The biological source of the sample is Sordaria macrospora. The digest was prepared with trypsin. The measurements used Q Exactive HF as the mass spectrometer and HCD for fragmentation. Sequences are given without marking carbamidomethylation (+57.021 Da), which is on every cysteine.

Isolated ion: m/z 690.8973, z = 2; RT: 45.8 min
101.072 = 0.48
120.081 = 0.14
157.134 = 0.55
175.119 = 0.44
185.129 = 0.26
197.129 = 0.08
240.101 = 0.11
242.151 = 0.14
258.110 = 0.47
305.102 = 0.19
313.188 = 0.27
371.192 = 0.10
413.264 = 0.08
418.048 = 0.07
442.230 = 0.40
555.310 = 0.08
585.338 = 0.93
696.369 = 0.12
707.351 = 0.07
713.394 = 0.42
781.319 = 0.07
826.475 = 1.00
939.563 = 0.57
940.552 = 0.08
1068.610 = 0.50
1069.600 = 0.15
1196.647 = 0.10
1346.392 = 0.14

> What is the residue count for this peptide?
The peptide is 12 residues long.

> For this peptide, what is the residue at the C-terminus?
R, arginine.

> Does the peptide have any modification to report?
No modifications to list.

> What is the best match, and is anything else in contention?
1. ALQEIIQPVVDR (0.99)

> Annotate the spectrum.
imm Q 101.072; a2 157.134; y1 175.119; b2 185.129; internal PV 197.129; internal LQ 242.151; internal QE 258.110; b3 313.188; internal LQE 371.192; b4 442.230; b5 555.310; y5 585.338; y6-NH3 696.369; y6 713.394; y7 826.475; y8 939.563; y9 1068.610; y10 1196.647

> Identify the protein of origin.
General negative regulator of transcription subunit 1 (SMACR_03402, A0A8S8ZQ14), residues 1116 to 1127.

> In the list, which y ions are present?
y1, y5, y6, y7, y8, y9 and y10.